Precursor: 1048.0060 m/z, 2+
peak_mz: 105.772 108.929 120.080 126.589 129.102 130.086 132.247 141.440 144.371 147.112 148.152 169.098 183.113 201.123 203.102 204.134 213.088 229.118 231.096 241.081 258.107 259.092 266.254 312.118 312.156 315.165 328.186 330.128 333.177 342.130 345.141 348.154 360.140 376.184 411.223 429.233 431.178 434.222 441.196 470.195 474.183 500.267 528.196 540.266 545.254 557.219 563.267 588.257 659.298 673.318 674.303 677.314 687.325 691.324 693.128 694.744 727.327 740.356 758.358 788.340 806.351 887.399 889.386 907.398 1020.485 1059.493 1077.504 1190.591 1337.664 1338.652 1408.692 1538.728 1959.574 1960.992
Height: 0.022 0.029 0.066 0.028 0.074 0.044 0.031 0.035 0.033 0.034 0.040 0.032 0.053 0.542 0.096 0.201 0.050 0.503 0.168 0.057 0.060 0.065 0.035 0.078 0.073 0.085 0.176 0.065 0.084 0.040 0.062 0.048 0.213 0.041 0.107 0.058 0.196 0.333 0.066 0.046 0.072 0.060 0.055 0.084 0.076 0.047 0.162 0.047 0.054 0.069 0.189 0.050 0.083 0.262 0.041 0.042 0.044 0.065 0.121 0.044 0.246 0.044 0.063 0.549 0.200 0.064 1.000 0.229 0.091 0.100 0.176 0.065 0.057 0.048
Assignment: DLVTEEAFLGITDQETEGK - confident, 99%
Elemental formula: C90H143N21O36
Theoretical neutral mass: 2094.0005 Da
Error: -1.4 ppm
Share of listed intensity explained: 84%
Cleavages seen: 16 of 18
Precursor neutral mass: 2093.997 Da
Ions assigned: 120.08 [imm(F)]; 129.10 [y1-H2O]; 130.09 [y1-NH3]; 147.11 [y1]; 201.12 [a2]; 203.10 [internal TE-CO]; 204.13 [y2]; 213.09 [internal TE-H2O]; 229.12 [b2]; 231.10 [internal TE]; 241.08 [internal EE-H2O]; 258.11 [internal QE]; 259.09 [internal EE]; 312.12 [internal EEA-H2O]; 315.17 [y3-H2O]; 328.19 [b3]; 330.13 [internal EEA]; 333.18 [y3]; 342.13 [internal TEE-H2O]; 345.14 [internal TDQ]; 348.15 [internal EAF]; 360.14 [internal TEE]; 411.22 [b4-H2O]; 429.23 [b4]; 431.18 [internal TEEA]; 434.22 [y4]; 474.18 [internal TDQE]; 540.27 [b5-H2O]; 545.25 [y5-H2O]; 563.27 [y5]; 673.32 [y6-H2O]; 674.30 [y6-NH3]; 687.33 [b6]; 691.32 [y6]; 758.36 [b7]; 788.34 [y7-H2O]; 806.35 [y7]; 889.39 [y8-H2O]; 907.40 [y8]; 1020.49 [y9]; 1059.49 [y10-H2O]; 1077.50 [y10]; 1190.59 [y11]; 1337.66 [y12]; 1408.69 [y13]

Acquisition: Recorded for this sample: material: cells. Protease: trypsin. Mass spectrometer used: Orbitrap Fusion Lumos.